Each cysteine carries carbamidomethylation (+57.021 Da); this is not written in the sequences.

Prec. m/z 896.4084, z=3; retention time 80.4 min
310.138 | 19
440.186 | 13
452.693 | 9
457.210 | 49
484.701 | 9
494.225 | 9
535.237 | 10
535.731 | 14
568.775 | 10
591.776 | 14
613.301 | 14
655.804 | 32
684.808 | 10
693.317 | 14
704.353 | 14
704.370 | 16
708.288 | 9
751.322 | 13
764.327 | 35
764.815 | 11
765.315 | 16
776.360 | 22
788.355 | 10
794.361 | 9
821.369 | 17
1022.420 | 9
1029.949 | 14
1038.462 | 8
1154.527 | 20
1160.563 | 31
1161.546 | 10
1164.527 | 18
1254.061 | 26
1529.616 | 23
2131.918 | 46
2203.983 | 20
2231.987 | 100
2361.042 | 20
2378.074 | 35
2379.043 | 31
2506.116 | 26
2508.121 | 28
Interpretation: KIDENGYM[Oxidation]TIEGCPISSYGVFQY
Chance of being right: 0.90
Modifications: oxidation on M8
Theoretical neutral mass: 2686.1931 Da
Precursor error: +3.8 ppm
Share of listed intensity explained: 42%
Bond coverage: 8 of 22
Measured neutral mass: 2686.203 Da
Stretches of unproven order: K1-E11, G12-C13, P14-S17
Peak labels:
310.138 | 19 [y2+]
440.186 | 13 [y3-NH3+]
452.693 | 9 [?]
457.210 | 49 [y3+]
484.701 | 9 [?]
494.225 | 9 [?]
535.237 | 10 [?]
535.731 | 14 [?]
568.775 | 10 [?]
591.776 | 14 [?]
613.301 | 14 [y5+]
655.804 | 32 [b11++]
684.808 | 10 [?]
693.317 | 14 [?]
704.353 | 14 [?]
704.370 | 16 [?]
708.288 | 9 [?]
751.322 | 13 [?]
764.327 | 35 [b13++]
764.815 | 11 [?]
765.315 | 16 [?]
776.360 | 22 [y6+]
788.355 | 10 [?]
794.361 | 9 [?]
821.369 | 17 [?]
1022.420 | 9 [?]
1029.949 | 14 [?]
1038.462 | 8 [?]
1154.527 | 20 [?]
1160.563 | 31 [y10+]
1161.546 | 10 [?]
1164.527 | 18 [b10-NH3+]
1254.061 | 26 [?]
1529.616 | 23 [?]
2131.918 | 46 [b19+]
2203.983 | 20 [?]
2231.987 | 100 [?]
2361.042 | 20 [b21-NH3+]
2378.074 | 35 [b21+]
2379.043 | 31 [?]
2506.116 | 26 [b22+]
2508.121 | 28 [?]

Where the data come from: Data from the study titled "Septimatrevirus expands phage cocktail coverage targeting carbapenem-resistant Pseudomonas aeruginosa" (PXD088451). Proteins were proteolysed with trypsin. For these measurements the instrument was timsTOF HT.